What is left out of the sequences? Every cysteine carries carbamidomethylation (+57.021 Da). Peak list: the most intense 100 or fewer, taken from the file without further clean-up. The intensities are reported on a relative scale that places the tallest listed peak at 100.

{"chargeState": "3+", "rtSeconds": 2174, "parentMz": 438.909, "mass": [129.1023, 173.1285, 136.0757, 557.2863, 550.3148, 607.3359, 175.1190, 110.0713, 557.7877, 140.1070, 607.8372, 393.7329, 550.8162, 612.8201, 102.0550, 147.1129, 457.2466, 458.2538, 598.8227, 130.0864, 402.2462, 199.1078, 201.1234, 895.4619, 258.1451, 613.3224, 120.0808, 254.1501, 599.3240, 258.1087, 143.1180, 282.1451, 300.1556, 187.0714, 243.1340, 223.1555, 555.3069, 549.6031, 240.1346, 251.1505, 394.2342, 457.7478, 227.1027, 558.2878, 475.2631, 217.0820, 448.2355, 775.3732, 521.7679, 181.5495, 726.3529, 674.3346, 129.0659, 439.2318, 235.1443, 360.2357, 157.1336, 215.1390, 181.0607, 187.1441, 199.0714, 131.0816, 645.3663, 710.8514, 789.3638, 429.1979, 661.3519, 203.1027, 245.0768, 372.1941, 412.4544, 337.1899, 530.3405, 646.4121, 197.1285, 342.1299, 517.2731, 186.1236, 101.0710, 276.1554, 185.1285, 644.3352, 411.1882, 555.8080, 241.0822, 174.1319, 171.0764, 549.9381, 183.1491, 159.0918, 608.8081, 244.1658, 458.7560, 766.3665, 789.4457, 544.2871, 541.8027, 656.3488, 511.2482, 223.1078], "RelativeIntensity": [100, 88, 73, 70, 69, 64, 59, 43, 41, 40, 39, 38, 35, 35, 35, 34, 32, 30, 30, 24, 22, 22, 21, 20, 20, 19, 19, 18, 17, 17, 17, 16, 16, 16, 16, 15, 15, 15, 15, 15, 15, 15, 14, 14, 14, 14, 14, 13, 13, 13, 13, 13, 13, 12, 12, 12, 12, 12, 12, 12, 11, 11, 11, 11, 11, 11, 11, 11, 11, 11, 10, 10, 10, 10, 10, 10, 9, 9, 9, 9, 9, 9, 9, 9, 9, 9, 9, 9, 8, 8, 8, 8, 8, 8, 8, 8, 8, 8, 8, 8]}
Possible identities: {"TNK[Propionyl]EIRDINR": "strong, 85%"}
PTMs: propionylation on K3
Chemical formula: C54H95N19O19
Monoisotopic mass: 1313.7052 Da
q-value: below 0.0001
Stretches of unproven order: K3-E4, I8-N9
Peak assignments: 102.0550: imm E, 175.1190: y1, 199.0714: b2-NH3, 337.1899: y5++, 393.7329: y6++, 394.2342: y6++ iso1, 402.2462: y3, 448.2355: b7-H2O++, 511.2482: b4-H2O, 517.2731: y4, 541.8027: y8-NH3++, 550.3148: y8++, 550.8162: y8++ iso1, 598.8227: y9-NH3++, 599.3240: y9-NH3++ iso1, 607.3359: y9++, 607.8372: y9++ iso1, 656.3488: y5-NH3, 895.4619: b7-H2O

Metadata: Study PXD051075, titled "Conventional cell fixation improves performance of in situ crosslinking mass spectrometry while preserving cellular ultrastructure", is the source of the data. Species in the dataset: Escherichia coli and Homo sapiens. The sample: strain: A549; material: cells; treatment: 4% formaldehyde fixation; dose: 1 mM labeling reagent; time: 30 min labeling; medium: Ham's F-12K with 10% FBS. Digestion: trypsin. Instrument: Orbitrap Eclipse, HCD.